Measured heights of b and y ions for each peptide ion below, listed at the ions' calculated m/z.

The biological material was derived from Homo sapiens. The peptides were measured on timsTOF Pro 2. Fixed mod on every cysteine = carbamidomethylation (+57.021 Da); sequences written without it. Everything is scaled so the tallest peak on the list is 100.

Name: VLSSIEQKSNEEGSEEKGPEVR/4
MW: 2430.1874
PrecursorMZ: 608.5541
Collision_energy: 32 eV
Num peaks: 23
213.1598 39 b2
274.1874 23 y2
403.2299 33 y3
407.7245 33 y7^2+
472.2458 28 y8^2+
500.2827 77 y4
500.3079 18 b5
544.2725 61 y10^2+
557.3042 8 y5
608.3144 100 b11^2+
608.7938 45 y11^2+
673.3151 14 y12^2+
685.3992 67 y6
730.3366 36 y13^2+
773.8526 24 y14^2+
814.4418 24 y7
837.9001 19 y15^2+
943.4843 22 y8
966.4507 14 y17^2+
966.4633 52 b18^2+
1030.5164 18 y9
1087.5378 30 y10
1216.5804 19 y11

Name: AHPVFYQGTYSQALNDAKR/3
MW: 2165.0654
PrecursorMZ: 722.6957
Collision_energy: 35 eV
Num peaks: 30
358.7061 36 y6^2+
374.2510 86 y3
405.2245 24 b4
489.2780 54 y4
501.2456 39 b9^2+
552.2929 44 b5
603.3209 42 y5
626.2933 21 b11^2+
662.3362 80 y12^2+
690.3226 96 b12^2+
715.3562 45 b6
716.4050 85 y6
725.8411 50 b13^2+
726.3655 64 y13^2+
787.4421 45 y7
843.4148 44 b7
881.4314 72 y15^2+
896.9181 41 b16^2+
900.4363 35 b8
915.5007 31 y8
930.9656 52 y16^2+
979.4919 100 y17^2+
996.4841 33 b18^2+
1001.4839 53 b9
1002.5327 69 y9
1164.5472 44 b10
1165.5961 51 y10
1266.6437 15 y11
1323.6652 28 y12
1614.7871 38 y14

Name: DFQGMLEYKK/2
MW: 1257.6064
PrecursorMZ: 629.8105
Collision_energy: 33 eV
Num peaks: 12
263.1026 37 b2
275.2078 25 y2
391.1612 38 b3
438.2711 34 y3
448.1827 40 b4
567.3137 54 y4
680.3978 41 y5
692.3073 45 b6
811.4382 49 y6
868.4597 100 y7
984.4131 28 b8
996.5183 56 y8

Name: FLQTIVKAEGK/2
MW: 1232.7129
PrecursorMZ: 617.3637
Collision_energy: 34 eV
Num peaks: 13
261.1598 51 b2
333.1768 60 y3
389.2183 39 b3
404.2140 50 y4
490.2660 51 b4
532.3090 35 y5
603.3501 46 b5
631.3774 100 y6
702.4185 49 b6
744.4614 46 y7
845.5091 30 y8
973.5677 54 y9
1030.5931 45 b9

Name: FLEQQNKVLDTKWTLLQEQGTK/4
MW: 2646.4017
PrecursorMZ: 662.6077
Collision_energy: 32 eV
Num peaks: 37
261.1598 12 b2
305.1819 18 y3
345.6745 5 y6^2+
390.2024 17 b3
433.2405 16 y4
444.7323 3 b7^2+
494.2665 23 b8^2+
518.2609 10 b4
562.2831 46 y5
602.3220 30 y10^2+
646.3195 6 b5
666.3695 8 y11^2+
690.3417 100 y6
716.8934 28 y12^2+
722.8934 13 b12^2+
760.3624 4 b6
774.4069 15 y13^2+
803.4258 29 y7
815.9330 6 b13^2+
830.9489 31 y14^2+
866.4568 17 b14^2+
880.4831 7 y15^2+
888.4574 7 b7
916.5098 20 y8
922.9989 10 b15^2+
944.5306 20 y16^2+
979.5410 9 b16^2+
987.5258 10 b8
1001.5520 5 y17^2+
1017.5575 33 y9
1065.5813 10 y18^2+
1100.6099 8 b9
1194.1320 14 y20^2+
1203.6368 17 y10
1215.6368 4 b10
1331.7318 5 y11
1547.8064 10 y13

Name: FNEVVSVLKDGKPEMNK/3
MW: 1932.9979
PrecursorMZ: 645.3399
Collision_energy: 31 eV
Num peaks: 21
262.1186 36 b2
391.1612 23 b3
392.1962 37 y3
490.2296 13 b4
521.2388 19 y4
580.3106 27 y10^2+
589.2980 22 b5
618.2916 66 y5
673.3608 24 y12^2+
722.8951 39 y13^2+
746.3865 21 y6
772.4293 38 y14^2+
803.4080 32 y7
836.9506 100 y15^2+
837.4320 45 b15^2+
893.9720 26 y16^2+
894.4535 36 b16^2+
918.4349 4 y8
1046.5299 19 y9
1159.6140 20 y10
1258.6824 18 y11

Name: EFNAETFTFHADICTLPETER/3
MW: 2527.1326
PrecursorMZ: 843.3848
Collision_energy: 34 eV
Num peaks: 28
277.1183 46 b2
304.1616 54 y2
391.1612 83 b3
405.2092 45 y3
534.2518 31 y4
559.7792 66 y9^2+
591.2409 33 b5
612.7697 79 b10^2+
631.3046 98 y5
692.2886 37 b6
705.8017 63 b12^2+
721.3406 51 y12^2+
744.3887 32 y6
762.3437 60 b13^2+
794.8749 83 y13^2+
839.3570 35 b7
845.3987 53 y14^2+
845.4363 68 y7
918.9329 59 y15^2+
940.4047 94 b8
969.4567 72 y16^2+
1005.4670 32 y8
1033.9780 62 y17^2+
1069.4966 73 y18^2+
1118.5510 87 y9
1126.5181 100 y19^2+
1233.5780 57 y10
1441.6740 17 y12

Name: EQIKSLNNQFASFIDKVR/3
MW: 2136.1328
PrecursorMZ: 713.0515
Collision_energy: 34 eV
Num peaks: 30
258.1085 81 b2
371.1925 42 b3
402.2823 35 y3
432.7505 58 y7^2+
464.2484 57 b8^2+
468.2691 36 y8^2+
517.3093 22 y4
528.2776 53 b9^2+
541.8033 27 y9^2+
586.3195 26 b5
601.8118 62 b10^2+
630.3933 68 y5
637.3304 52 b11^2+
662.8541 60 y11^2+
699.4036 34 b6
719.8755 51 y12^2+
776.4175 54 y13^2+
777.4617 44 y6
813.4465 22 b7
819.9335 100 y14^2+
864.4938 84 y7
883.9810 37 y15^2+
927.4894 12 b8
935.5309 92 y8
940.5231 19 y16^2+
1055.5480 40 b9
1082.5994 27 y9
1210.6578 6 y10
1273.6536 36 b11
1360.6855 39 b12

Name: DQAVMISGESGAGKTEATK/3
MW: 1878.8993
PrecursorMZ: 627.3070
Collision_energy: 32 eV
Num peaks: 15
244.0928 71 b2
315.1299 74 b3
403.2243 61 y8^2+
414.1983 72 b4
549.2878 37 y5
611.7991 50 y13^2+
668.3412 60 y14^2+
677.3828 52 y6
733.8614 42 y15^2+
734.4043 44 y7
783.3956 50 y16^2+
949.4949 31 y10
1078.5375 22 y11
1135.5590 100 y12
1222.5909 41 y13

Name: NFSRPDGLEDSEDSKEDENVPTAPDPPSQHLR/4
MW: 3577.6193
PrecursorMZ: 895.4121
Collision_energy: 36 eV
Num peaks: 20
417.7327 58 y7^2+
425.2619 24 y3
523.7725 100 y9^2+
553.3205 23 y4
559.2911 50 y10^2+
602.3045 38 b5
658.3413 44 y12^2+
674.2942 46 b12^2+
717.3315 24 b6
737.4053 32 y6
834.4581 24 y7
949.4850 24 y8
1046.5377 62 y9
1082.9487 35 b19^2+
1117.5748 6 y10
1132.4829 41 b20^2+
1218.5386 28 b11
1231.5331 41 b22^2+
1267.0516 12 b23^2+
1315.6753 13 y12